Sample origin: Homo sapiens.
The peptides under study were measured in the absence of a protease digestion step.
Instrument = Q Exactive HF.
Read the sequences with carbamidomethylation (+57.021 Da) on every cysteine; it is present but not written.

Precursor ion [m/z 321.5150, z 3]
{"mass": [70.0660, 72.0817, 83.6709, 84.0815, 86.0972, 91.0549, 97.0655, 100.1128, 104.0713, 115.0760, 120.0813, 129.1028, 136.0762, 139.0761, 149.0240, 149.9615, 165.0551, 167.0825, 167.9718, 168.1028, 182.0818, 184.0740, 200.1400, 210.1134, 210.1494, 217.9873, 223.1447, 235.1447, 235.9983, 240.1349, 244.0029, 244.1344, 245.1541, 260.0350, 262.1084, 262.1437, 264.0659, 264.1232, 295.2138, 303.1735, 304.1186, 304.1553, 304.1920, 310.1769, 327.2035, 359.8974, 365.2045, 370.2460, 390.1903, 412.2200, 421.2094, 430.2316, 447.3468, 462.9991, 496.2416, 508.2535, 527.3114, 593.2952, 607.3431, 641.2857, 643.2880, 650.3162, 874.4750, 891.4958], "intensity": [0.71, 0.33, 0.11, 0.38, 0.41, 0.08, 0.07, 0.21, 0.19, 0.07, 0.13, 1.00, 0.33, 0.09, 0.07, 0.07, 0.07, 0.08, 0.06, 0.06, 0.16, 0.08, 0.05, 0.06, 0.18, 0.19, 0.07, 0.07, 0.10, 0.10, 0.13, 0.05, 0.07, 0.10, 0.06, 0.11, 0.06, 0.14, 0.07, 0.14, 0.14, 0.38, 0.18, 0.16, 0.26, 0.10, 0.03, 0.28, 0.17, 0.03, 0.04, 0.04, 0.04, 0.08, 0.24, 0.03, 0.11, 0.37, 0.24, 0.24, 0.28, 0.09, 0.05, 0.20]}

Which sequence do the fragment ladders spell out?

A precursor at m/z 321.5150 with charge 3+ means a neutral mass of 961.523 Da.

The y series is read from the C-terminus and starts from water plus a proton (19.018):
y1 182.0818: +163.0640 = Y
y2 310.1769: +128.0951 = K
y(n) 496.2416: +186.0647 = a gap (could be W, or A + D, or E + G, in either order)
y(n) 593.2952: +97.0536 = P
y(n) 650.3162: +57.0210 = G
y(n) 891.4958: +241.1796 = a gap (could be K + L/I, in either order)
MH+ minus the last y ion: 71.03 = A

Stepping through the b ions from the N-terminus, beginning from a proton (1.007):
b2 200.1400: +199.1327 = a gap (could be A + K, in either order)
b4 370.2460: +170.1060 = a gap (could be A + V, or G + L/I, in either order)

Given the precursor mass, the b ion at 200.1400 and the y ion at 891.4958 break bonds that are 128.10 apart: K
Given the precursor mass, the b ion at 200.1400 and the y ion at 650.3162 break bonds that are 113.08 apart: L/I

Combined: AKLGP[186.0647 Da]KY. These steps give only the mass of each gap. Read L as L or I.

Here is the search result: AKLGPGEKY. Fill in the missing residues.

The gap of 186.0647 is GE, calculated 186.064.
Whole peptide: calculated 961.523 Da, measured 961.523.

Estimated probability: 0.99
Fragment assignments:
imm. P	70.0660
imm. K-NH3	84.0815
imm. L/I	86.0972
imm. Y	136.0762
y(1)	182.0818
b(2)	200.1400
b(3)-H2O	295.2138
y(2)	310.1769
b(4)	370.2460
internal PGEK	412.2200
y(3)-H2O	421.2094
y(4)	496.2416
y(5)	593.2952
y(6)	650.3162
y(8)-NH3	874.4750
y(8)	891.4958